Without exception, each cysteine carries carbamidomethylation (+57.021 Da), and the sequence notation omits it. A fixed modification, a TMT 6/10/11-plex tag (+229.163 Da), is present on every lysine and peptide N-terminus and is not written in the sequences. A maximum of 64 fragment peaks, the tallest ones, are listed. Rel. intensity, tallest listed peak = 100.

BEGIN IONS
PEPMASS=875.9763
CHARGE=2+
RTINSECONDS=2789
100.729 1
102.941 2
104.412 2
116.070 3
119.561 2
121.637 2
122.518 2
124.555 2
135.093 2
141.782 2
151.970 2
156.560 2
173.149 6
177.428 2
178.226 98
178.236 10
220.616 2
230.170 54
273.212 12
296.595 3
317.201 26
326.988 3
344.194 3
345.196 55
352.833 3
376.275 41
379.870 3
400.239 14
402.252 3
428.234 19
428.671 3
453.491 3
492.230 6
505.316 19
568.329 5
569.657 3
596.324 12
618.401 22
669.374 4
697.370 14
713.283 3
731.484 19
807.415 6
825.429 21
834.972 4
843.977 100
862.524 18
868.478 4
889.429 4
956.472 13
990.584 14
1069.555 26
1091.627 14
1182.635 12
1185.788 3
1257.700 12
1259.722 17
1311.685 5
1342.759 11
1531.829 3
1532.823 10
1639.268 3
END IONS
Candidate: DM[Oxidation]PATQMLLEK
Est. probability: 99%
Modified residues: oxidation on M2
Molecular formula: C70[13C]8H133N15[15N]2O23S2
Theoretical neutral mass: 1749.9411 Da
Mass error: -1.7 ppm
Intensity explained: 68%
Cleavages seen: 9 of 10
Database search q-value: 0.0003
Source protein: STE20-related kinase adapter protein alpha (Strada, Q7TNZ6)
Protein positions: 243-253
Neutral mass: 1749.938 Da
Order not fixed by the main ion series: P3-A4
Fragment assignments:
ion	m/z
precursor-64^2	843.977
b1	345.196
tag ion	230.170
y1	376.275
a1	317.201
b8-64	1069.555
y3	618.401
b6-64	825.429
y2	505.316
y4	731.484
b2-64	428.234
y5	862.524
y9	1259.722
y7	1091.627
y6	990.584
b5-64	697.370
b7-64	956.472
b4-64	596.324
b9-64	1182.635
y10-64	1342.759
b2	492.230
b10-64	1311.685
b6	889.429

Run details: organism=Rattus norvegicus. Proteolysis was carried out with trypsin. The measurements used Q Exactive as the mass spectrometer and HCD for fragmentation.